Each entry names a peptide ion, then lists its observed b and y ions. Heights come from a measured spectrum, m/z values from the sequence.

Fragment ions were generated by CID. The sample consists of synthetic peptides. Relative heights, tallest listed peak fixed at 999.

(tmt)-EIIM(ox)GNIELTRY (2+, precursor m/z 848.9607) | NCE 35
338.182/70 y2
359.213/529 b1
439.230/40 y3
472.297/559 b2
552.314/509 y4
556.774/20 y9^2+
585.381/430 b3
669.858/40 y11^2+
681.357/190 y5
732.416/190 b4
758.424/999 b11^2+
789.438/100 b5
794.441/250 y6
903.481/110 b6
908.484/100 y7
965.505/360 y8
1016.565/170 b7
1112.541/240 y9
1145.607/440 b8
1225.625/280 y10
1258.691/130 b9
1338.709/280 y11
1359.739/70 b10

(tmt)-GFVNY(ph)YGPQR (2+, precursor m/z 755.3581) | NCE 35
287.192/270 b1
303.178/50 y2
400.230/410 y3
434.260/549 b2
457.252/420 y4
489.197/50 y7^2+
533.328/629 b3
538.732/40 y8^2+
620.315/300 y5
647.371/320 b4
863.345/230 y6
890.401/549 b5
977.388/659 y7
1053.464/589 b6
1076.456/609 y8
1110.486/999 b7
1207.539/70 b8
1223.525/180 y9
1335.597/579 b9

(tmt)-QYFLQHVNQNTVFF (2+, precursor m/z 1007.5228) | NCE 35
358.229/32 b1
521.292/63 b2
573.319/63 b7^2+
630.340/159 b8^2+
668.361/111 b3
694.370/333 b9^2+
751.391/222 b10^2+
781.445/174 b4
801.915/222 b11^2+
828.912/254 y13^2+
851.449/714 b12^2+
869.415/32 y7
909.503/349 b5
924.983/999 b13^2+
968.484/48 y8
1046.562/254 b6
1105.542/95 y9
1145.630/396 b7
1233.601/16 y10
1259.673/127 b8
1387.732/63 b9

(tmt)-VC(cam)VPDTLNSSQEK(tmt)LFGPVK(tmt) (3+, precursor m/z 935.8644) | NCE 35
329.239/80 b1
376.276/160 y1
475.344/20 y2
489.269/250 b2
572.397/140 y3
588.338/240 b3
623.918/100 y7^2+
629.418/330 y4
688.439/30 y8^2+
752.469/20 y9^2+
776.487/280 y5
795.985/40 y10^2+
800.417/300 b5
839.501/40 y11^2+
889.571/150 y6
896.522/70 y12^2+
901.465/40 b6
953.064/20 y13^2+
959.011/350 b13^2+
1003.588/589 y14^2+
1014.549/40 b7
1015.553/400 b14^2+
1061.101/40 y15^2+
1089.088/420 b15^2+
1109.628/999 y16^2+
1117.598/240 b16^2+
1128.592/50 b8
1159.162/110 y17^2+
1166.125/20 b17^2+
1215.624/210 b9
1239.177/310 y18^2+
1246.829/50 y7
1302.656/20 b10
1375.871/30 y8
1430.715/20 b11
1559.757/40 b12
1590.962/40 y10
1677.994/10 y11

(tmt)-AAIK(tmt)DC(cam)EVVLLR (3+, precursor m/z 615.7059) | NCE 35
175.119/30 y1
288.203/20 y2
301.207/70 b1
372.244/50 b2
401.287/50 y3
421.797/120 b4^2+
444.752/20 y7^2+
479.310/869 b5^2+
485.328/70 b3
500.355/70 y4
502.266/20 y8^2+
559.326/100 b6^2+
599.424/220 y5
623.847/320 b7^2+
673.381/529 b8^2+
680.895/90 y9^2+
722.915/999 b9^2+
728.466/70 y6
737.437/260 y10^2+
772.955/230 y11^2+
779.457/629 b10^2+
835.999/310 b11^2+
842.586/50 b4
888.497/340 y7
957.613/10 b5
1003.524/40 y8